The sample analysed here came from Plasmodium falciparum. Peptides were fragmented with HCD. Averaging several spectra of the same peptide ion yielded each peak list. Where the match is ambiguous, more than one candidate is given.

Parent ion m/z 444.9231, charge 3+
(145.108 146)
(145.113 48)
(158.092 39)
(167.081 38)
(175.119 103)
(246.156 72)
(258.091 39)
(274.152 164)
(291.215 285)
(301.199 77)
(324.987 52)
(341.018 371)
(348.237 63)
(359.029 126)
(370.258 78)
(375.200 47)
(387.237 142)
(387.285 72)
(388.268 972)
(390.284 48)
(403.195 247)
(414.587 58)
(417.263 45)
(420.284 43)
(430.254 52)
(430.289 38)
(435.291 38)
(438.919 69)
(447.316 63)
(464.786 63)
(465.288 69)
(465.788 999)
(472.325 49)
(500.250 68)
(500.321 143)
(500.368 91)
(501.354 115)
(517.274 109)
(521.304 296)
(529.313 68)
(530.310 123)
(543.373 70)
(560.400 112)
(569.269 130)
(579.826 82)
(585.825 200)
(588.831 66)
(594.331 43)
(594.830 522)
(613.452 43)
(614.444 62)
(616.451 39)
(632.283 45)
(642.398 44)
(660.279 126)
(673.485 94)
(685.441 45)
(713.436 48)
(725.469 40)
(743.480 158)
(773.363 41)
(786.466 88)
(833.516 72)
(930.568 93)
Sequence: (itraq4)-EEPC(cam)LLK(itraq4)R, probability 99%
Chemical formula: C52[13C]6H101N15[15N]2O16S
Monoisotopic mass: 1331.7475 Da
Matched intensity: 40%
Order not fixed by the main ion series: none
Ion assignments: 145.108 is tag ion | 158.092 is y1-NH3 | 175.119 is y1 | 246.156 is a1 | 274.152 is b1 | 375.200 is a2 | 403.195 is b2 | 417.263 is y5++ | 430.289 is y2-NH3 | 438.919 is prec-H2O+++ | 447.316 is y2 | 465.788 is y6++ | 500.250 is b3 | 521.304 is y7-H2O++ | 530.310 is y7++ | 543.373 is y3-NH3 | 560.400 is y3 | 579.826 is b7++ | 632.283 is a4 | 660.279 is b4 | 673.485 is y4 | 773.363 is b5 | 833.516 is y5 | 930.568 is y6